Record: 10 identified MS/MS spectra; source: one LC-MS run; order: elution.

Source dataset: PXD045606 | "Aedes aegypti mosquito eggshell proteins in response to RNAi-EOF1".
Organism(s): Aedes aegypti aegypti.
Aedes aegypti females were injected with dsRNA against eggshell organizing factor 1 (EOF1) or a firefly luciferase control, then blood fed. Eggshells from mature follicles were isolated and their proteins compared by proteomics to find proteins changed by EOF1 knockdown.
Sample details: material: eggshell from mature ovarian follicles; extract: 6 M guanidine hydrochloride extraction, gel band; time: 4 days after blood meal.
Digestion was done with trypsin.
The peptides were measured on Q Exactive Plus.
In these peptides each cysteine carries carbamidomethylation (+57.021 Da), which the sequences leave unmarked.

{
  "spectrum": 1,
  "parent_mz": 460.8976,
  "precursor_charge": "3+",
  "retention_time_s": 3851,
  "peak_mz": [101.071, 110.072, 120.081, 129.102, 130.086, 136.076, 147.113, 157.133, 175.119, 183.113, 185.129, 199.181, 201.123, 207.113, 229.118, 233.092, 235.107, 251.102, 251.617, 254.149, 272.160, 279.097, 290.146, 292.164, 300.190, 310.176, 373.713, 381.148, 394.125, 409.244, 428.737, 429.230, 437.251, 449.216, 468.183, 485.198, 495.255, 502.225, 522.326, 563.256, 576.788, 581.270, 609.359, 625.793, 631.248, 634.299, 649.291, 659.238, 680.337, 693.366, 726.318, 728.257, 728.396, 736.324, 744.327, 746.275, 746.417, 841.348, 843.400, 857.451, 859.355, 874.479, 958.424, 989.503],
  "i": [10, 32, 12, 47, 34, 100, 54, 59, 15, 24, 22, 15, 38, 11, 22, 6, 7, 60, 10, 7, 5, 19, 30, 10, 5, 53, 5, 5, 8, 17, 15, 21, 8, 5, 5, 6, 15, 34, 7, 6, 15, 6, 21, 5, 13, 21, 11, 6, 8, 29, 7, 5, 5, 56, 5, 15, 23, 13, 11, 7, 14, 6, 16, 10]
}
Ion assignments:
  136.08 immonium Y
  251.10 DY-CO internal
  147.11 y1
  310.18 y2
  129.10 y1-H2O
  201.12 a2
  130.09 y1-NH3
  110.07 immonium H
  746.42 y6
  229.12 b2
  609.36 y5
  634.30 y10^2
  429.23 y7-NH3^2
  279.10 DY internal
  409.24 y3
  495.26 y8^2
  428.74 y7-H2O^2
  576.79 y9^2
  859.36 b7
  841.35 b7-H2O
  989.50 y8
  101.07 immonium Q
  292.16 y2-H2O
  394.13 DYD internal
  437.25 HSIV internal
  522.33 y4
  857.45 y7-NH3
  874.48 y7
  373.71 y6^2
  468.18 DQHS internal
  625.79 y10-NH3^2
  300.19 SIV internal
  381.15 DQH internal
Suggested sequence: LDYDQHSIVYK (99%)
Modified residues: none
Calculated mass: 1379.6721 Da

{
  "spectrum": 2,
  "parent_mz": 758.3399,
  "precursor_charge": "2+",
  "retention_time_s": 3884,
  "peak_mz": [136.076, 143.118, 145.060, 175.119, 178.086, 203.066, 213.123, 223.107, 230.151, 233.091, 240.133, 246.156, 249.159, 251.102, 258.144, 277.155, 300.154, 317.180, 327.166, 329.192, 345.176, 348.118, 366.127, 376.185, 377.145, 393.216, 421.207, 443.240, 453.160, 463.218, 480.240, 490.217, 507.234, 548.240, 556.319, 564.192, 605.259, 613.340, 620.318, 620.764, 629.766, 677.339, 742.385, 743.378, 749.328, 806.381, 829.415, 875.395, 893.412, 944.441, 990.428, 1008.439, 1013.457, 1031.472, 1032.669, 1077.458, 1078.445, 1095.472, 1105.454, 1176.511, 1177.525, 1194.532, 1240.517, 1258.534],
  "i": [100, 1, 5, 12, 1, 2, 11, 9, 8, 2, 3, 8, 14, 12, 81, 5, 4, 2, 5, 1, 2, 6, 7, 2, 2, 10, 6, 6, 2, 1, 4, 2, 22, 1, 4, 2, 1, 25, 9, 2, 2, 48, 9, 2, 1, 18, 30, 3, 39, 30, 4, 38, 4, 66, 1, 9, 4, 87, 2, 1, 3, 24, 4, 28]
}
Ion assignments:
  136.08 immonium Y
  1095.47 y10
  258.14 b3
  1031.47 y10-CH4SO
  677.34 y6
  893.41 y8
  1008.44 y9
  829.42 y8-CH4SO
  944.44 y9-CH4SO
  1258.53 y11
  613.34 y6-CH4SO
  1194.53 y11-CH4SO
  507.23 y4
  806.38 y7
  249.16 LY-CO internal
  251.10 YS internal
  175.12 y1
  1077.46 y10-H2O
  620.32 y5
  223.11 YS-CO internal
  742.39 y7-CH4SO
  246.16 y2
  230.15 a3
  366.13 YSD internal
  421.21 b4
  348.12 YSD-H2O internal
  145.06 b2
  277.16 LY internal
  1240.52 y11-H2O
  1078.45 y10-NH3
  300.15 EGL internal
  556.32 y5-CH4SO
  990.43 y9-H2O
  875.40 y8-H2O
  240.13 b3-H2O
  203.07 SD internal
  629.77 y11^2
  620.76 y11-H2O^2
  453.16 YSDS internal
  233.09 YS-H2O internal
  548.24 y10^2
  329.19 y3-CH4SO
  605.26 b6-H2O
  749.33 precursor-H2O^2
Suggested sequence: SGLYSDSEGLNM(+15.99)AR (99%)
Modified residues: oxidation on M12
Calculated mass: 1514.6671 Da

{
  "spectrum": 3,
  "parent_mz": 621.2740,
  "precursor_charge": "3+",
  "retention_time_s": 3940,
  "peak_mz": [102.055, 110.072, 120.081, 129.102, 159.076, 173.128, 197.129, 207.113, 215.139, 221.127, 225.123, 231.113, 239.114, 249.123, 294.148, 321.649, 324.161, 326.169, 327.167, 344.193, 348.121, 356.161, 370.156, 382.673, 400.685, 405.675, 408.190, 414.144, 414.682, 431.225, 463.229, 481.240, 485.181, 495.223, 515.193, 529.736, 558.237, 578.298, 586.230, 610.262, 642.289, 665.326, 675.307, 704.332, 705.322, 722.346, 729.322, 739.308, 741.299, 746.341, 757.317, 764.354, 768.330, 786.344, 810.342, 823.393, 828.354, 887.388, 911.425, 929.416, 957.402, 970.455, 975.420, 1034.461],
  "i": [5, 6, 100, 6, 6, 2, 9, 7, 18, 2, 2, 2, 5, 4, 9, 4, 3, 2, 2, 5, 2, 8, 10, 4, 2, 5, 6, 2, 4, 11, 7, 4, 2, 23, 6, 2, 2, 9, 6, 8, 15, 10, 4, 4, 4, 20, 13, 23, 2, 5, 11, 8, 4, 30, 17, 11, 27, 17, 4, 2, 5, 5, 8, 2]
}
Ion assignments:
  120.08 immonium F
  786.34 y7
  828.35 b7
  495.22 y4
  739.31 b6-H2O
  722.35 y7-CH4SO
  215.14 a2
  810.34 y14^2
  887.39 y8
  642.29 y5
  729.32 y6
  431.23 y4-CH4SO
  823.39 y8-CH4SO
  757.32 b6
  665.33 y6-CH4SO
  370.16 b6-H2O^2
  294.15 y2
  975.42 b8
  610.26 b5-H2O
  764.35 b7-CH4SO
  356.16 y6-H2O^2
  463.23 b4-H2O
  408.19 y3
  110.07 immonium H
  515.19 THM(+15.99)E internal
  159.08 TG internal
  129.10 y1-H2O
  405.68 b7-H2O^2
  239.11 TH internal
  102.06 a1
  970.46 y9-CH4SO
  344.19 y3-CH4SO
  481.24 b4
  414.68 b7^2
  321.65 y5^2
  768.33 y7-H2O
  249.12 FT internal
  911.43 b8-CH4SO
  529.74 b9-H2O^2
  221.13 FT-CO internal
  485.18 HM(+15.99)EA internal
  348.12 M(+15.99)EA internal
  225.12 b2-H2O
  231.11 FT-H2O internal
  1034.46 y9
  414.14 HM(+15.99)E internal
  326.17 b3-H2O
Suggested sequence: EITHM(+15.99)EAFTGSFSNM(+15.99)K (99%)
Modified residues: oxidation on M5 and oxidation on M15
Calculated mass: 1860.8022 Da

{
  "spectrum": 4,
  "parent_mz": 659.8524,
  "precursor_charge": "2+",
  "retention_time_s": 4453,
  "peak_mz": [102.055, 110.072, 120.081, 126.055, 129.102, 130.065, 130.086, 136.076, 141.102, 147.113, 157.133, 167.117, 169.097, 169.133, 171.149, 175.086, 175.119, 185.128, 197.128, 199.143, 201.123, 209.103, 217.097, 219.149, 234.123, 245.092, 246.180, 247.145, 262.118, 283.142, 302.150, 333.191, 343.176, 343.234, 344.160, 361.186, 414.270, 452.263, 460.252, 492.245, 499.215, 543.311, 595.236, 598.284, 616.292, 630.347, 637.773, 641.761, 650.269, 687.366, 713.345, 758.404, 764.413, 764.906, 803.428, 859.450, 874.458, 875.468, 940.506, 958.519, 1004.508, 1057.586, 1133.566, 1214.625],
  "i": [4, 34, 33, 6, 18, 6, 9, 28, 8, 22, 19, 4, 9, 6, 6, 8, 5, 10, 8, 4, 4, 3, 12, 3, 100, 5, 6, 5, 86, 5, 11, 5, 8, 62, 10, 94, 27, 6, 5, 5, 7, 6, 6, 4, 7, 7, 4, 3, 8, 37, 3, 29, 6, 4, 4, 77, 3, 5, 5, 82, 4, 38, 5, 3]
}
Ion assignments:
  234.12 a2
  361.19 b3
  262.12 b2
  958.52 y10
  859.45 y9
  343.23 y3
  1057.59 y11
  687.37 y7
  120.08 immonium F
  758.40 y8
  414.27 y4
  147.11 y1
  129.10 y1-H2O
  344.16 b3-NH3
  169.10 AP internal
  130.09 y1-NH3
  343.18 b3-H2O
  141.10 AP-CO internal
  197.13 PV internal
  630.35 y6
  169.13 PV-CO internal
  171.15 VV-CO internal
  246.18 y2
  543.31 y5
  940.51 y10-H2O
  460.25 b4
  245.09 b2-NH3
  247.15 FV internal
  333.19 a3
  102.06 immonium E
  201.12 VT internal
  199.14 VV internal
  219.15 FV-CO internal
Suggested sequence: NFVVTAGSEAPVK (99%)
Modified residues: none
Calculated mass: 1317.6929 Da
Protein match: Uncharacterized protein (110678777, A0A6I8U4P4)
Protein's organism: Aedes aegypti

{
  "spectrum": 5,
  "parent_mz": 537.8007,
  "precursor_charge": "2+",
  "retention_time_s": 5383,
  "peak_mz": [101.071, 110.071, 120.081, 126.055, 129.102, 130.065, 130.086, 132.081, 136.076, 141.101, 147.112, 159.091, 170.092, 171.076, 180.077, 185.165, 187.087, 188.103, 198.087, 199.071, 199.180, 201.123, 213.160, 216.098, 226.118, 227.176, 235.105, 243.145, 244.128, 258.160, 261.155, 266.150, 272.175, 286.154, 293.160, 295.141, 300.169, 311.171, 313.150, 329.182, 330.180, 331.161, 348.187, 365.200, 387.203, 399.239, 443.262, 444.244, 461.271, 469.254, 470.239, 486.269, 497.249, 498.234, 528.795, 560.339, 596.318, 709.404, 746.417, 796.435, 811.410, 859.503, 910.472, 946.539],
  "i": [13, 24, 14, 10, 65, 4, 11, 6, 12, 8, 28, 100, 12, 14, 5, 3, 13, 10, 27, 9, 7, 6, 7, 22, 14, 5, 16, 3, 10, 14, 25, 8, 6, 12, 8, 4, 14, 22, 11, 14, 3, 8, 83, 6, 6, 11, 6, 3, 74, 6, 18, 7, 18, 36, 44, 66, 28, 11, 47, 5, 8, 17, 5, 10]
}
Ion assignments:
  159.09 immonium W
  348.19 y3
  461.27 y4
  560.34 y5
  129.10 y1-H2O
  746.42 y6
  528.80 precursor-H2O^2
  498.23 b4-NH3
  596.32 b5-H2O
  147.11 y1
  198.09 b2-H2O
  261.16 y2
  311.17 b3-H2O
  216.10 b2
  497.25 b4-H2O
  859.50 y7
  329.18 b3
  300.17 LW internal
  258.16 WV-CO internal
  101.07 a1
  286.15 WV internal
  130.09 y1-NH3
  399.24 LWV internal
  709.40 b6-H2O
  188.10 a2
  244.13 y2-NH3
  946.54 y8
  199.07 b2-NH3
  331.16 y3-NH3
  486.27 SLWV internal
  213.16 VI internal
  365.20 y6-NH3^2
  272.18 LW-CO internal
  387.20 SLW internal
  201.12 SL internal
  443.26 y4-H2O
  910.47 b8-H2O
  796.44 b7-H2O
  185.17 VI-CO internal
  330.18 y3-H2O
  444.24 y4-NH3
  243.15 y2-H2O
Suggested sequence: QSLWVISNK (99%)
Modified residues: none
Calculated mass: 1073.5869 Da

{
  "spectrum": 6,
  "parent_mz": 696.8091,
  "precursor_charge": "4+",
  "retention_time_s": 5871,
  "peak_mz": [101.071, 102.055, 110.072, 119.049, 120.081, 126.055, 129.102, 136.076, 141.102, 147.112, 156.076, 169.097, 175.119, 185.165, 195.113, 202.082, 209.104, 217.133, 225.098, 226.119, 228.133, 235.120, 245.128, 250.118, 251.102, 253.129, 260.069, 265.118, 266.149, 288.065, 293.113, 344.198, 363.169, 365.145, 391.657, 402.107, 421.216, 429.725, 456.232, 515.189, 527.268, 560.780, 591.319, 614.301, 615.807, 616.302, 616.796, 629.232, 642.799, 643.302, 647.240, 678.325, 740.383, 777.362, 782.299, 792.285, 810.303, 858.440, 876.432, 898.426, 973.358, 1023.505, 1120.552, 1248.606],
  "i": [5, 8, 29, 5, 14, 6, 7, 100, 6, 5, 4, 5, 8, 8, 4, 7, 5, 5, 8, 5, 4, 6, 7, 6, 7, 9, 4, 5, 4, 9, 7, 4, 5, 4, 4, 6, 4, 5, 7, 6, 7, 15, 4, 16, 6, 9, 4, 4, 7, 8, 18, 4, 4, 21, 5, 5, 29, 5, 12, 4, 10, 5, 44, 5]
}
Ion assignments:
  136.08 immonium Y
  1120.55 y10
  110.07 immonium H
  777.36 y7
  614.30 y6
  560.78 y10^2
  120.08 immonium F
  876.43 y8
  616.30 y11-NH3^2
  102.06 immonium E
  175.12 y1
  225.10 b2
  293.11 YE internal
  202.08 SN internal
  251.10 SY internal
  456.23 y4
  245.13 PF internal
  527.27 y5
  615.81 y11-H2O^2
  217.13 PF-CO internal
  226.12 QP internal
  101.07 immonium Q
  1023.51 y9
  1248.61 y11
  265.12 YE-CO internal
  363.17 YAQ internal
  365.15 SNY internal
  344.20 PFV internal
  629.23 b6-NH3
Suggested sequence: HSYSGNYYESNYAQPFVYSAGSHR (90%)
Modified residues: none
Calculated mass: 2783.2001 Da
Protein match: AAEL006138-PA (AaeL_AAEL006138, A0A1S4FCW2)
Protein's organism: Aedes aegypti

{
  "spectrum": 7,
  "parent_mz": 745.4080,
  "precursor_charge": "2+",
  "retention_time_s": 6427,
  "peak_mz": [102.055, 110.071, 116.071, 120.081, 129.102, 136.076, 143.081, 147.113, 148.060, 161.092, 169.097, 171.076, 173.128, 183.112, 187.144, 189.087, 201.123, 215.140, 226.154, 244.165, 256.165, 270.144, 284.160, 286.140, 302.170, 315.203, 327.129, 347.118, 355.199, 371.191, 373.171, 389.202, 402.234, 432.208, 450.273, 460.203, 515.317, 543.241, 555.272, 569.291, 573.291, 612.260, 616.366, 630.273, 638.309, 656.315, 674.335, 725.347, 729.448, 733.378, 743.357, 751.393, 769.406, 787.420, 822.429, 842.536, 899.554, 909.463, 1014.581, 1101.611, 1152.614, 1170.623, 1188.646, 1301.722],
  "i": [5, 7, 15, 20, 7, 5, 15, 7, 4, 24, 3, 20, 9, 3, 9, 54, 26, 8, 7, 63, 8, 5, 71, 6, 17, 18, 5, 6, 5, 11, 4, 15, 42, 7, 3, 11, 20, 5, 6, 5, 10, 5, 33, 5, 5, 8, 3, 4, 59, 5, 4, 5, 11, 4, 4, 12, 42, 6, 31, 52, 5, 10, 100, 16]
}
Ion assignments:
  1188.65 y12
  284.16 b3-H2O
  244.17 y2
  729.45 y7
  189.09 b2
  1101.61 y11
  402.23 y4
  899.55 y9
  616.37 y6
  1014.58 y10
  201.12 IS internal
  161.09 a2
  171.08 b2-H2O
  515.32 y5
  315.20 y3
  302.17 b3
  1301.72 y13
  389.20 b4
  842.54 y8
  371.19 b4-H2O
  187.14 TI-CO internal
  173.13 IS-CO internal
  215.14 TI internal
  147.11 y1
  226.15 y2-H2O
  129.10 y1-H2O
  286.14 DGI internal
  347.12 SSDG internal
  630.27 b7-H2O
  743.36 b8-H2O
  373.17 SDGI internal
  183.11 IS-H2O internal
  169.10 AP internal
Suggested sequence: STISSDGILTISAPK (99%)
Modified residues: none
Calculated mass: 1488.8035 Da
Protein match: AAEL013338-PA (AaeL_AAEL013338, A0A1S4FYR5)
Protein's organism: Aedes aegypti

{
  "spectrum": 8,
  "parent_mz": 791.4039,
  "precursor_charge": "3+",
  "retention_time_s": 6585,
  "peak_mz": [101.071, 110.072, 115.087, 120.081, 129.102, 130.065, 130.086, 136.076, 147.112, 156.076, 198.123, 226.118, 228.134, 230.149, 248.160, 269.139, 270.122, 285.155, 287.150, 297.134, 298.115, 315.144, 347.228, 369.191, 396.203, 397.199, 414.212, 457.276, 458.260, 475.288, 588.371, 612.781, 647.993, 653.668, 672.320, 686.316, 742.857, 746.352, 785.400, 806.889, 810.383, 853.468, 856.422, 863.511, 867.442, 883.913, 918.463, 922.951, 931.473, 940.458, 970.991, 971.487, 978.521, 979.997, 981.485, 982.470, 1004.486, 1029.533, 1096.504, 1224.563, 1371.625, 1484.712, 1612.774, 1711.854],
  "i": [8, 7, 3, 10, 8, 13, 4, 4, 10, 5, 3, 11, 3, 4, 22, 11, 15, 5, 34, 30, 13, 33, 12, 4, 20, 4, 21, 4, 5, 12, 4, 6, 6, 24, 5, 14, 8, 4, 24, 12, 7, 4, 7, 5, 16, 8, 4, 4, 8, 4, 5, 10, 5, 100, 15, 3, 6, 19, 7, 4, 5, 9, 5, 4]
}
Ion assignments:
  980.00 y17^2
  287.15 a2
  315.14 b2
  297.13 b2-H2O
  653.67 y17^3
  785.40 precursor-H2O^3
  248.16 y2
  414.21 b3
  396.20 b3-H2O
  1029.53 y18^2
  867.44 y15^2
  298.12 b2-NH3
  475.29 y4
  347.23 y3
  226.12 PQ internal
  971.49 y17-NH3^2
  147.11 y1
  120.08 immonium F
  129.10 y1-H2O
  883.91 b15-H2O^2
  101.07 a1
  931.47 y16^2
  810.38 b14-H2O^2
  1004.49 b17-H2O^2
  458.26 y4-NH3
  978.52 y8
  970.99 y17-H2O^2
  588.37 y5
  130.09 y1-NH3
  746.35 b13-H2O^2
  940.46 b16-H2O^2
  922.95 y16-NH3^2
  230.15 y2-H2O
  457.28 y4-H2O
  228.13 QV internal
  198.12 PQ-CO internal
Suggested sequence: QWVPQGQLRGEDDQFIQVTK (99%)
Modified residues: none
Calculated mass: 2371.1921 Da
Protein match: Uncharacterized protein (5573342, A0A6I8TJC7)
Protein's organism: Aedes aegypti

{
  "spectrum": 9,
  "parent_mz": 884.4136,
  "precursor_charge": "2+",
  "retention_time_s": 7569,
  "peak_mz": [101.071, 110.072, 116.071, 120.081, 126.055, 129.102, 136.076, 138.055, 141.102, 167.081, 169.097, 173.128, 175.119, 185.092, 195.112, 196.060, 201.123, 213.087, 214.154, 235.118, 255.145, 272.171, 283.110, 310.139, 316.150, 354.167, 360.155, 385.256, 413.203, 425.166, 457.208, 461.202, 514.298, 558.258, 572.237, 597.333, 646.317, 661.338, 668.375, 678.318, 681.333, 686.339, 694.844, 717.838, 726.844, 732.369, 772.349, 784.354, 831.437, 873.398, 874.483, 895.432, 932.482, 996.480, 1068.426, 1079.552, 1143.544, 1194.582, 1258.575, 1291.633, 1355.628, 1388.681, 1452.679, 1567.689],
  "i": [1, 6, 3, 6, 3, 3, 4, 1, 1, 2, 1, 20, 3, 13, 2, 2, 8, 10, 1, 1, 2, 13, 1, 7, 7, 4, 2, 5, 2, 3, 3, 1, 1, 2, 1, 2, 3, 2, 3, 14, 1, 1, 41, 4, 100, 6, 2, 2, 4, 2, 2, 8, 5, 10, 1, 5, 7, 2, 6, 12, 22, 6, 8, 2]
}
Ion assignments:
  726.84 y12^2
  694.84 y12-CH4SO^2
  1355.63 y11
  173.13 a2
  678.32 y11^2
  272.17 y2
  185.09 DP-CO internal
  1291.63 y11-CH4SO
  213.09 DP internal
  996.48 y8
  895.43 y7
  201.12 b2
  1452.68 y12
  310.14 DPP internal
  1143.54 y9
  316.15 b3
  1258.58 y10
  120.08 immonium F
  732.37 y6
  1388.68 y12-CH4SO
  385.26 y3
  1079.55 y9-CH4SO
  932.48 y8-CH4SO
  136.08 immonium Y
  831.44 y7-CH4SO
  717.84 y12-H2O^2
  646.32 y11-CH4SO^2
  175.12 y1
  457.21 PPDF internal
  425.17 DPPD internal
  668.38 y6-CH4SO
  661.34 y5
  1194.58 y10-CH4SO
  772.35 b7
  360.16 PDF internal
  255.15 y2-NH3
  784.35 y13^2
  873.40 b8
  413.20 b4
  597.33 y5-CH4SO
  195.11 PP internal
  558.26 PPDFT internal
  461.20 PDFT internal
  514.30 y4
Suggested sequence: SIDPPDFTYAM(+15.99)EIPR (99%)
Modified residues: oxidation on M11
Calculated mass: 1766.8185 Da

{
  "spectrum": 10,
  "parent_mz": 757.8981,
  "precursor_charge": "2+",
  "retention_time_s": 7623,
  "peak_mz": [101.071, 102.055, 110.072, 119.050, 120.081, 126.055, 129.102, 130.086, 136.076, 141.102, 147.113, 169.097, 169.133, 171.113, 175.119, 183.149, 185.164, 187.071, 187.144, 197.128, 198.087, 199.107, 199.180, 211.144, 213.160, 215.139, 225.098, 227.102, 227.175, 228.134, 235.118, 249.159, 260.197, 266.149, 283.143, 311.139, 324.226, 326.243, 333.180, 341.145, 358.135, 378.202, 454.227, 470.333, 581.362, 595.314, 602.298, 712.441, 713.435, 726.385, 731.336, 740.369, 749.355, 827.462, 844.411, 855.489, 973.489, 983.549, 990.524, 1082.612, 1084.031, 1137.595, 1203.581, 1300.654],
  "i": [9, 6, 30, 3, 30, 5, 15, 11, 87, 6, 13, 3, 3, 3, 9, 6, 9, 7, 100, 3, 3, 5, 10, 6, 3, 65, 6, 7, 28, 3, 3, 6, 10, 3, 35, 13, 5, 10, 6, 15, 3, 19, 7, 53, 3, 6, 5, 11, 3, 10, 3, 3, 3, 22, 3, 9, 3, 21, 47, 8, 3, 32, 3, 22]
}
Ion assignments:
  187.14 a2
  136.08 immonium Y
  215.14 b2
  470.33 y4
  990.52 y8
  283.14 YF-CO internal
  1137.60 y9
  120.08 immonium F
  227.18 LL internal
  827.46 y7
  1300.65 y10
  378.20 b3
  129.10 y1-H2O
  147.11 y1
  311.14 YF internal
  130.09 y1-NH3
  712.44 y6
  199.18 LL-CO internal
  260.20 y2
  101.07 immonium Q
  183.15 PL-CO internal
  211.14 PL internal
  324.23 PLL internal
  973.49 y8-NH3
  197.13 b2-H2O
  358.14 DNQ internal
  581.36 y5-NH3
Suggested sequence: TLYFYDNQPLLK (99%)
Modified residues: none
Calculated mass: 1513.7817 Da
Protein match: Uncharacterized protein (110678777, A0A6I8U4P4)
Protein's organism: Aedes aegypti